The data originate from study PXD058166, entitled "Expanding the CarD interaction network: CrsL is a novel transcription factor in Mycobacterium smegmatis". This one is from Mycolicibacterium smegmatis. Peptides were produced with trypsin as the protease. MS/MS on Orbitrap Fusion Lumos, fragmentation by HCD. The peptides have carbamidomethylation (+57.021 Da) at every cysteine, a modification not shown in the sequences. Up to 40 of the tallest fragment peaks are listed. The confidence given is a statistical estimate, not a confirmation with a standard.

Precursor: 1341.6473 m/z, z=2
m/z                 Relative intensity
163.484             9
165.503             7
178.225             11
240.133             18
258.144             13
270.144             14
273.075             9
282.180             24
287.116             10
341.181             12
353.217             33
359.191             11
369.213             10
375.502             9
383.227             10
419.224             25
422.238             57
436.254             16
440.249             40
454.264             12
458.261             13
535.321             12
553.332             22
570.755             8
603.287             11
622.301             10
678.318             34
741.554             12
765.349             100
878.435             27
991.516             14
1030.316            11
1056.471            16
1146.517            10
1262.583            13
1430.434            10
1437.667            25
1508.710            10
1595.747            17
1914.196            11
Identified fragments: 419.224 [y4]; 678.318 [y6 +GW[+15.9949]]; 765.349 [y7 +S]; 878.435 [y8 +I]; 991.516 [y9 +L]; 1437.667 [y13]; 1508.710 [y14 +A]; 1595.747 [y15 +S]; 1056.471 [y20 2+]; 258.144 [b3 +VAS]; 458.261 [b5 +IS]; 603.287 [y5-H2O]; 1262.583 [y11-NH3]; 240.133 [b3-H2O]; 353.217 [b4-H2O]; 440.249 [b5-H2O]; 553.332 [b6-H2O]; 359.191 [internal ASIS]
Peptide call: VASISLPTSCASAGTQCLISGW[+15.9949]GNTK
Certainty: weak, 40%
Precursor neutral mass: 2681.280 Da